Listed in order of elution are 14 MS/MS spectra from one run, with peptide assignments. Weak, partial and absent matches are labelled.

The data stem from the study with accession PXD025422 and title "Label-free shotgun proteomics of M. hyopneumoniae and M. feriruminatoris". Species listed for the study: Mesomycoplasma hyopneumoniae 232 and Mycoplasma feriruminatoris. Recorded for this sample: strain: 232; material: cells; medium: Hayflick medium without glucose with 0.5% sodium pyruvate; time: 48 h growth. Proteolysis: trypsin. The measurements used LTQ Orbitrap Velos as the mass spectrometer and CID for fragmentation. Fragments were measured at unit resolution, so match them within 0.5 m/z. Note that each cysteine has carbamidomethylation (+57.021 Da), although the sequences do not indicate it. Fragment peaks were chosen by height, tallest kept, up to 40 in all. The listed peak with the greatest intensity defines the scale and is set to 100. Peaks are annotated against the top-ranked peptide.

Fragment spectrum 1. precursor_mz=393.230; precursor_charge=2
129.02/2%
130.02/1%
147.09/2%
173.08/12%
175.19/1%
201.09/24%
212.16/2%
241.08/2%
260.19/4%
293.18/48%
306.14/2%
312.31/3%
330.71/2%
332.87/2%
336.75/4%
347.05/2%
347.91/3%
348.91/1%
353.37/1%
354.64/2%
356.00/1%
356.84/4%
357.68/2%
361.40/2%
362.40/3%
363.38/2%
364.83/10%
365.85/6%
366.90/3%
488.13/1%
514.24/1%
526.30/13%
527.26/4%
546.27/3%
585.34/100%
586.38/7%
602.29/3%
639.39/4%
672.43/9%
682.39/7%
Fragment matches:
y_1 +K: 147.09
y_2 +I: 260.19
y_5 +PNN: 585.34
y_5(2+): 293.18
y_6 +S: 672.43
y_6(2+): 336.75
b_2 +IS: 201.09
b_5 +PNN: 526.30
b_6 +I: 639.39
a_2: 173.08
b_5 13C: 527.26
y_5 13C: 586.38
Possible peptides: {"ISPNNIK": "probable"}
Species: Mesomycoplasma hyopneumoniae; Order not shown by the fragments: P3-N5

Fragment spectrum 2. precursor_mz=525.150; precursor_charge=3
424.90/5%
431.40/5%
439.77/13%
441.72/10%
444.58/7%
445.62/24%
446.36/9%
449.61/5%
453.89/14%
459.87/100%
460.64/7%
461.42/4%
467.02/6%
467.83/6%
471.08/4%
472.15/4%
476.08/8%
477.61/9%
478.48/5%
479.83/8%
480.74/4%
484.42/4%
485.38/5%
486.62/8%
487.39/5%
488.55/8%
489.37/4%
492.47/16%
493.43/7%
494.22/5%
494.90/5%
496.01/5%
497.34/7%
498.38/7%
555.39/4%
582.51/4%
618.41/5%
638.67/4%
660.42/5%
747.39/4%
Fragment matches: nothing assigned
Possible peptides: no confident match

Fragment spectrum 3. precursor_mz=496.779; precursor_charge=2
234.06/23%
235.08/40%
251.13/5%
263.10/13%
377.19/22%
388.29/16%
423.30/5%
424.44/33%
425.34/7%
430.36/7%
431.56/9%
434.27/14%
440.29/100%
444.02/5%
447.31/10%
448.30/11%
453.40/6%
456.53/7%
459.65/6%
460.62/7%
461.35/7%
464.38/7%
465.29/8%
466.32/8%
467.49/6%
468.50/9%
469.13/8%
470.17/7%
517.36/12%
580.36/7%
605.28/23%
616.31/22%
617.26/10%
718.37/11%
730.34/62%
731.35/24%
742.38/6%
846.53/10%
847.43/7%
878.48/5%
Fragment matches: nothing assigned
Possible peptides: no confident match

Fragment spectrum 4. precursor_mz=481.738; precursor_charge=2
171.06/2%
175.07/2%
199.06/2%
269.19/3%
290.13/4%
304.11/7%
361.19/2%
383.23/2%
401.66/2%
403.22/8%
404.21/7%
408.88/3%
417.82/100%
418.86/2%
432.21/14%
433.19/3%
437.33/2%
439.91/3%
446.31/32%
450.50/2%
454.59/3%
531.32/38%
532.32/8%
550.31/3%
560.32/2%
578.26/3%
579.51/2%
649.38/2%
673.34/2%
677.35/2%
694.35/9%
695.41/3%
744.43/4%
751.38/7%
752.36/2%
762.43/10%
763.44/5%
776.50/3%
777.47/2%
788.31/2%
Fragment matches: nothing assigned
Possible peptides: none found

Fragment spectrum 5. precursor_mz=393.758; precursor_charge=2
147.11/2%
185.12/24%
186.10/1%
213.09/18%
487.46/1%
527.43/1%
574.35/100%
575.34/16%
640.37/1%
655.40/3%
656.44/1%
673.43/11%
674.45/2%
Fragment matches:
y_1 +K: 147.11
y_5: 574.35
y_6 +V: 673.43
b_2 +IV: 213.09
b_6: 640.37
y_6-H2O: 655.40
a_2: 185.12
y_5 13C: 575.34
y_6 13C: 674.45
Possible peptides: {"IVSNIIK": "probable"}
Species: Mesomycoplasma hyopneumoniae; Order not shown by the fragments: S3-I6

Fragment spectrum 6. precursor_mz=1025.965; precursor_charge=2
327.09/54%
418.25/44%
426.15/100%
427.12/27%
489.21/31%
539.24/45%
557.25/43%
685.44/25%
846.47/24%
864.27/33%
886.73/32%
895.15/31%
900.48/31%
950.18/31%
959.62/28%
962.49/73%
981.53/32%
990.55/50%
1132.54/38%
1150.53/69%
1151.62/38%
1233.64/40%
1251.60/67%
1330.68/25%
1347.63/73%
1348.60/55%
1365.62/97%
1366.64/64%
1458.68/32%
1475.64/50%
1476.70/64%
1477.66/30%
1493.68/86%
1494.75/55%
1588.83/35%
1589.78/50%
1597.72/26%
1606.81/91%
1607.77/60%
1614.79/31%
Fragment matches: nothing assigned
Possible peptides: no peptide assigned

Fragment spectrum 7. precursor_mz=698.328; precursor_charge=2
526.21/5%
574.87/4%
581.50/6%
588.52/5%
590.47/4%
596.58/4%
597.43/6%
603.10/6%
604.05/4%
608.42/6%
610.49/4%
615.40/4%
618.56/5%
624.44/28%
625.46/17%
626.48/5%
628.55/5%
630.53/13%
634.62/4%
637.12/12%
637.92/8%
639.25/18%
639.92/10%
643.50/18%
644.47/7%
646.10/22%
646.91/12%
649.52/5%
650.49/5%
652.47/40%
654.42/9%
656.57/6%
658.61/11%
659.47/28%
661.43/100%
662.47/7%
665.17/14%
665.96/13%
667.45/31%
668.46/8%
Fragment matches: nothing assigned
Possible peptides: none found

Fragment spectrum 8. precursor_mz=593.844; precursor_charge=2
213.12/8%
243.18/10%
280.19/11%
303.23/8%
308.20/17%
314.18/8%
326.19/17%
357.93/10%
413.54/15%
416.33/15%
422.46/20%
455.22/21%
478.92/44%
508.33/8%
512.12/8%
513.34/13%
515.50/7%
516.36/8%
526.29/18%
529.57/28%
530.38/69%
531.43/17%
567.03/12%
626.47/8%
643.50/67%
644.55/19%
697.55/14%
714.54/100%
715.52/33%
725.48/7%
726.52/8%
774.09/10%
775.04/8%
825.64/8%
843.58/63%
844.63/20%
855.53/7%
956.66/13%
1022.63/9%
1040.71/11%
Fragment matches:
y_2 +RK: 303.23
y_3 +I: 416.33
y_4 +N: 530.38
y_5 +L: 643.50
y_6 +A: 714.54
y_6(2+): 357.93
y_7 +E: 843.58
y_7(2+): 422.46
y_8 +I: 956.66
y_8(2+): 478.92
y_9(2+) +T: 529.57
y_4-NH3: 513.34
y_5-NH3: 626.47
y_6-NH3: 697.55
y_7-H2O: 825.64
b_2-H2O: 213.12
b_3-H2O: 326.19
b_4-H2O: 455.22
b_5-H2O: 526.29
b_9-H2O: 1022.63
a_5: 516.36
b_9 or y_9-NH3: 1040.71
y_4 13C: 531.43
y_5 13C: 644.55
y_6 13C: 715.52
y_7 13C: 844.63
Possible peptides: {"ETIEALNIRK": "secure"}
Species: Mesomycoplasma hyopneumoniae; Order not shown by the fragments: R9-K10

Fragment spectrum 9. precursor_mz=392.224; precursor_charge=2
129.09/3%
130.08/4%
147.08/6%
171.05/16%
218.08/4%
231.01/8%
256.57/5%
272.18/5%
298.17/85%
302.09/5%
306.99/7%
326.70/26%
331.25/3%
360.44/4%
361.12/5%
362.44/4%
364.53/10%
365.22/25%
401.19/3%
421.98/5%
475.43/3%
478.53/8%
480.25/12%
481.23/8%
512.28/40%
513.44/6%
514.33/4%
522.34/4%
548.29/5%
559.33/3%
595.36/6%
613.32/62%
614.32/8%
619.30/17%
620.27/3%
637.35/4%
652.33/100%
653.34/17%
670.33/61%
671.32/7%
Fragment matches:
y_1 +K: 147.08
y_2 +A: 218.08
y_3 +F: 365.22
y_4 +F: 512.28
y_5 +T: 613.32
y_6 +G: 670.33
b_2 +LG: 171.05
b_3 +T: 272.18
b_6 +FFA: 637.35
y_1-H2O: 129.09
y_1-NH3: 130.08
y_5-H2O: 595.36
y_5-H2O(2+): 298.17
y_6-H2O(2+): 326.70
b_4-H2O: 401.19
b_5-H2O: 548.29
b_6-H2O: 619.30
y_4 13C: 513.44
y_5 13C: 614.32
b_6-H2O 13C: 620.27
y_6 13C: 671.32
Possible peptides: {"LGTFFAK": "secure"}
Species: Mesomycoplasma hyopneumoniae; Order not shown by the fragments: none

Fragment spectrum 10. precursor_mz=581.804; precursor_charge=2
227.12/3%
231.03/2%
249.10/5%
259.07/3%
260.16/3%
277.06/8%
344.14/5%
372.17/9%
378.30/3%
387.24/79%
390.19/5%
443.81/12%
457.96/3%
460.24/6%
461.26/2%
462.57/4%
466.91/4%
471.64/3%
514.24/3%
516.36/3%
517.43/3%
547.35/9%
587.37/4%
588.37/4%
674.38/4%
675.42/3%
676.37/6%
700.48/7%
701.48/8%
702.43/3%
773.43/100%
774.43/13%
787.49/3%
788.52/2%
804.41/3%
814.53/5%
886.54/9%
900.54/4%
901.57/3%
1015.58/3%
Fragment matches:
y_4: 460.24
y_5 +S: 547.35
y_6 +E: 676.37
y_7 +P: 773.43
y_7(2+): 387.24
y_8 +L: 886.54
y_8(2+): 443.81
b_2 +EF: 277.06
b_3 +L: 390.19
b_7: 774.43
y_9-H2O: 1015.58
b_2-H2O: 259.07
b_3-H2O: 372.17
a_2: 249.10
a_5: 588.37
y_4 13C: 461.26
Possible peptides: {"EFLPESAELK": "secure"}
Species: Mesomycoplasma hyopneumoniae; Order not shown by the fragments: E1-F2, E8-K10

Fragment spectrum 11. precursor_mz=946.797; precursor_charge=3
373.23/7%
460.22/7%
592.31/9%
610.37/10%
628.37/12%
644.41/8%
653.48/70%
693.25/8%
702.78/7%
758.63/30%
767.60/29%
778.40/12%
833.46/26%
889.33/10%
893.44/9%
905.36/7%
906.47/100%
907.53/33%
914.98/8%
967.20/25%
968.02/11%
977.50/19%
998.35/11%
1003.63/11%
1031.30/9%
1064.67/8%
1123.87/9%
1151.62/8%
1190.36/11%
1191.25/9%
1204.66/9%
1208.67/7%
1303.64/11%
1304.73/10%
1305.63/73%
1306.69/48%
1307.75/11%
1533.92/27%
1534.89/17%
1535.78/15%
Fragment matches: nothing assigned
Possible peptides: none found

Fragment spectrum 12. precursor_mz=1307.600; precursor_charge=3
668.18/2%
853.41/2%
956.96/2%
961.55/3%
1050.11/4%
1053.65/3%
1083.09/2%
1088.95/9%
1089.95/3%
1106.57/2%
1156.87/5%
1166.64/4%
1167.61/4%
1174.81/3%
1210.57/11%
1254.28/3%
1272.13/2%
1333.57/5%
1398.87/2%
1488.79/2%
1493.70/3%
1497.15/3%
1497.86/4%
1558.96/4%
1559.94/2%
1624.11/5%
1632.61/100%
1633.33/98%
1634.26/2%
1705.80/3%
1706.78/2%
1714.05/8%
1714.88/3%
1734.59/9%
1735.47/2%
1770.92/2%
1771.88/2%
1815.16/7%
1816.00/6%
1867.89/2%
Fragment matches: nothing assigned
Possible peptides: none found

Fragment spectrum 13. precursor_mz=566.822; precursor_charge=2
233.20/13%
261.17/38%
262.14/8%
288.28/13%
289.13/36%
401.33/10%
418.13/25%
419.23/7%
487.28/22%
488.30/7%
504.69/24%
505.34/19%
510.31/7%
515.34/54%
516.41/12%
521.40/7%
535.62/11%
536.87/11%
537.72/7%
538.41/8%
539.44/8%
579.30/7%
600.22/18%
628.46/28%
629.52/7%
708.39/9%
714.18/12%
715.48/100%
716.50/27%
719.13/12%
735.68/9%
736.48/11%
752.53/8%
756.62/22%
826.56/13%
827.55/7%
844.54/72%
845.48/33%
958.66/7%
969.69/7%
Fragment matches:
y_2 +LR: 288.28
y_3 +I: 401.33
y_6 +DIS: 716.50
y_7 +K: 844.54
b_3 +SSN: 289.13
y_7-H2O: 826.56
a_3: 261.17
Possible peptides: {"SSNKDISILR": "favoured"}

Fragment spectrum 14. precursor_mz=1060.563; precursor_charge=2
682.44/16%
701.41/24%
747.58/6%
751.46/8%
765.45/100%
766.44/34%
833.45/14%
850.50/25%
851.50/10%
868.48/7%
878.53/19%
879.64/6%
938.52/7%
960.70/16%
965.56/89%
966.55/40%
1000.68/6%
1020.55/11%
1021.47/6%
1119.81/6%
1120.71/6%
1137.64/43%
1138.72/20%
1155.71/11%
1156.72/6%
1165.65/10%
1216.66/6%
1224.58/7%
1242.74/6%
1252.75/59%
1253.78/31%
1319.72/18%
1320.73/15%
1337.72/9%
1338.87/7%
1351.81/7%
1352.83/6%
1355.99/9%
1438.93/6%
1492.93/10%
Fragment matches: nothing assigned
Possible peptides: unknown